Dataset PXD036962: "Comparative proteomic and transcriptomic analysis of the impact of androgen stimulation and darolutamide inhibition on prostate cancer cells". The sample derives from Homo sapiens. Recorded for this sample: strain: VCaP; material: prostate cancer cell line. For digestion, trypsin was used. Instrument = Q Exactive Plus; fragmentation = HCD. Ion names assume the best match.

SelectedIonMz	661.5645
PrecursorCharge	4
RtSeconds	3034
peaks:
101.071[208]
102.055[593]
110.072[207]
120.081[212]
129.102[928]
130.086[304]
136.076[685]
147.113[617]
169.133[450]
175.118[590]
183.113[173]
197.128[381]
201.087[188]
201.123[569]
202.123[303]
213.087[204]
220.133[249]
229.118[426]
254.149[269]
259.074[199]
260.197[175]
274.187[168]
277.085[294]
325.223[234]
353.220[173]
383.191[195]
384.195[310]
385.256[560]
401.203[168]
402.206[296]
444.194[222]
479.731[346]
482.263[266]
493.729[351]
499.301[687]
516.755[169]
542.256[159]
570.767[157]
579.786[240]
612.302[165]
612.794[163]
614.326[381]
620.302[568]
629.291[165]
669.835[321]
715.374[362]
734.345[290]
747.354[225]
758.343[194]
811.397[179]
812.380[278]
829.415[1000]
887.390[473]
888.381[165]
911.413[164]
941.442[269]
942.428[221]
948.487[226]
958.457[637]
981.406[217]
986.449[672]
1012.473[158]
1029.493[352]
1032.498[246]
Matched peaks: 829.415 -> y7, 499.301 -> y4, 986.449 -> b8, 958.457 -> y8, 102.055 -> E immonium, 175.118 -> y1, 201.123 -> internal-EV-28, 620.302 -> b11^2+, 385.256 -> y3, 887.390 -> b7, 169.133 -> internal-VP-28, 229.118 -> internal-EV, 197.128 -> internal-VP, 614.326 -> y5, 715.374 -> y6, 1029.493 -> y9, 493.729 -> b8^2+, 479.731 -> y8^2+, 669.835 -> b12^2+, 277.085 -> internal-EM(ox), 812.380 -> y7-17, 254.149 -> internal-PVG, 941.442 -> y8-17, 482.263 -> internal-PVGVE, 444.194 -> b7^2+, 259.074 -> internal-EM(ox)-18, 758.343 -> b6, 201.087 -> internal-AE, 811.397 -> y7-18, 353.220 -> internal-VPVG, 629.291 -> internal-PVGVEM(ox), 542.256 -> b9^2+, 1012.473 -> y9-17
Candidate peptides:
1. KRNEDDEVPVGVEM(ox)AENTDNPLR (0.99)
Molecular formula: C107H175N33O43S
Calculated mass: 2642.2242 Da
Precursor error: +1.8 ppm
Intensity explained: 61%
Backbone bonds with an ion: 14 of 22
Protein's organism: Homo sapiens
Stretches of unproven order: K1-D6, V10-G11, E13-M14, P21-L22